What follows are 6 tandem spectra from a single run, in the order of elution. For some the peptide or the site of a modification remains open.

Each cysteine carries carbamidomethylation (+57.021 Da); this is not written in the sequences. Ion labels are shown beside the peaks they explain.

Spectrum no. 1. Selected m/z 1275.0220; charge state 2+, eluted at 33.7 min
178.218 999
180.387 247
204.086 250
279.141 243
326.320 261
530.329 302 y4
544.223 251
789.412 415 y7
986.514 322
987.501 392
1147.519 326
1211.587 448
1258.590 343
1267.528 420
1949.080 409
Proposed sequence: HYCNHNEDAGVTCSDGSDLELR - 0.60; alternatively none of these - 0.40

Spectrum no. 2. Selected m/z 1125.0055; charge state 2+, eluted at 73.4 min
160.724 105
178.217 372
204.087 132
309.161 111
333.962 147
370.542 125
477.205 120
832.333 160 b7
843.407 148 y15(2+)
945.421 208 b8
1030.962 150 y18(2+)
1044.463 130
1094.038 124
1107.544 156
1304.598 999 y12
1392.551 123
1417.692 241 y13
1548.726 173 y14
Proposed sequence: TSPYDHMLPGAEHFAEYAGR - 0.90
Molecular formula: C100H141N27O31S; Protein: 3-mercaptopyruvate sulfurtransferase (MPST, P25325); Protein's organism: Homo sapiens

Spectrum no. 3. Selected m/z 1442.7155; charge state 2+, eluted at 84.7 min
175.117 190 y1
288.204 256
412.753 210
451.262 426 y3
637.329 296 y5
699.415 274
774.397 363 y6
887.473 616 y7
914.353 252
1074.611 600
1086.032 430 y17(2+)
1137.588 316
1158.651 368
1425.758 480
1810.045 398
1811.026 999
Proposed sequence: ALEEGLTPQEICDKYHIIHADIYR - 0.90
Molecular formula: C128H198N34O40S; Protein: Methionine--tRNA ligase, cytoplasmic (MARS1, P56192); Protein's organism: Homo sapiens

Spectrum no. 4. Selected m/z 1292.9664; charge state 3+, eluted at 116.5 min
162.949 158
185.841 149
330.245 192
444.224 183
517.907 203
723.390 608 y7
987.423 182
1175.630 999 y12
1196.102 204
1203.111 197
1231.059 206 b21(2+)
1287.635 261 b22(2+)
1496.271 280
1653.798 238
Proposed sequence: AEEELDAEVLEVFHPTHEWQALQPGQAVPAGSHVR - 0.60; alternatively none of these - 0.40

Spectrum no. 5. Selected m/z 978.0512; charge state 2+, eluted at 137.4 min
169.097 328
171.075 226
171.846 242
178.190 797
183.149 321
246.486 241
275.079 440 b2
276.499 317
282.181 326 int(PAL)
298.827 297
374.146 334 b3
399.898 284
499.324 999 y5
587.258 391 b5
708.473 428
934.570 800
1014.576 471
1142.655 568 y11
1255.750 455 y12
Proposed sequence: NCVNVLITTTQLVPALAK - 0.90
Molecular formula: C86H151N23O26S; Protein: Protein phosphatase EYA3 (EYA3, Q99504); Protein's organism: Homo sapiens

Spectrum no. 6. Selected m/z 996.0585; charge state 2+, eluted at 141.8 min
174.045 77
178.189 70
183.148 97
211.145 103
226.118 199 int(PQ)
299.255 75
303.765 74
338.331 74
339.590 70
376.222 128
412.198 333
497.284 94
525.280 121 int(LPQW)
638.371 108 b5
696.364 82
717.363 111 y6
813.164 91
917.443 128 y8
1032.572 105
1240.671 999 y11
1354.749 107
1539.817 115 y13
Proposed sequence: LLPQWIPLLAECPAITR - 0.90
Molecular formula: C93H151N23O23S; Protein: DENN domain-containing protein 5B (DENND5B, Q6ZUT9); Protein's organism: Homo sapiens

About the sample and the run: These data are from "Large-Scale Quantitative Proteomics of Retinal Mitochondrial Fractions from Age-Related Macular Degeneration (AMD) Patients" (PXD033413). This one is from Homo sapiens. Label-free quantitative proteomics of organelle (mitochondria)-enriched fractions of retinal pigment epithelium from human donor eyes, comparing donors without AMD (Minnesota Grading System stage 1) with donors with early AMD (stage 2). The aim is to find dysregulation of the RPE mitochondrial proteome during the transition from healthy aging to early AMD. Experimental condition: material: retinal pigment epithelium, organelle-enriched fraction; clinical group: early AMD (Minnesota Grading System stage 2). The peptides result from digestion with trypsin. Instrument | Orbitrap Fusion Lumos.